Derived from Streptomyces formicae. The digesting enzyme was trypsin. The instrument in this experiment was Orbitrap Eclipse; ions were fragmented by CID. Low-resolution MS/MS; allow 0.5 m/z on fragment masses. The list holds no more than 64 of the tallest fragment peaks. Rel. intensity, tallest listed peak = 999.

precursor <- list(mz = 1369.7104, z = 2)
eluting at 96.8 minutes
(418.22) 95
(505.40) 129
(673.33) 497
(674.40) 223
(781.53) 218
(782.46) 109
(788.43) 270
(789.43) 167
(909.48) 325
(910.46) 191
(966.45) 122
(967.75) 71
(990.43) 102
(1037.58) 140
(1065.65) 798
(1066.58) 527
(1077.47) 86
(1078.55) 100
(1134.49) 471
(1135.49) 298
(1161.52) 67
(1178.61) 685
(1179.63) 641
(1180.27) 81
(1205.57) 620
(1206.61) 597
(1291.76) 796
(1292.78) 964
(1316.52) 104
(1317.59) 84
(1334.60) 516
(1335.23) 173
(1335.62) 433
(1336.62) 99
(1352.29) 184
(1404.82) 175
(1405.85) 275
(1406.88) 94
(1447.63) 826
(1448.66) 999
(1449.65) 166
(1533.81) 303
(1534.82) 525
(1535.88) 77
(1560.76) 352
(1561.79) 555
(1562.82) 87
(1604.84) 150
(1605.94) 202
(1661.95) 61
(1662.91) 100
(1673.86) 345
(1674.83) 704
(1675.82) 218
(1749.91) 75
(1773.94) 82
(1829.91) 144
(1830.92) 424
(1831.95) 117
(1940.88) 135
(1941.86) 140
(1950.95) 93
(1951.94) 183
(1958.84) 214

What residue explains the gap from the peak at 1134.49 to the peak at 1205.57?
The spacing of 71.08 matches alanine (A), whose residue mass is 71.04.

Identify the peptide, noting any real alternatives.
(tmtpro)-LSFEQGVLILEAGSSDDAQAVER
Est. probability: 99%

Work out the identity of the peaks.
  1447.63 y14
  1065.65 b7
  1291.76 b9
  1178.61 b8
  1179.63 b8 isotope
  1205.57 y12
  1066.58 b7 isotope
  1334.60 y13
  673.33 y6
  1134.49 y11
  1560.76 y15
  1673.86 y16
  909.48 b5
  1533.81 b11
  1135.49 y11 isotope
  788.43 y7
  674.40 y6 isotope
  781.53 b4
  910.46 b5 isotope
  1404.82 b10
  789.43 y7 isotope
  1604.84 b12
  1829.91 y18
  1941.86 y19-NH3 isotope
  1037.58 a7
  1940.88 y19-NH3
  505.40 b2
  966.45 b6
  782.46 b4 isotope
  1316.52 y13-H2O
  990.43 y9
  418.22 b1
  1950.95 b16
  1077.47 y10
  1661.95 b13

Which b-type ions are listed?
b1, b2, b4, b5, b6, b7, b8, b9, b10, b11, b12, b13 and b16.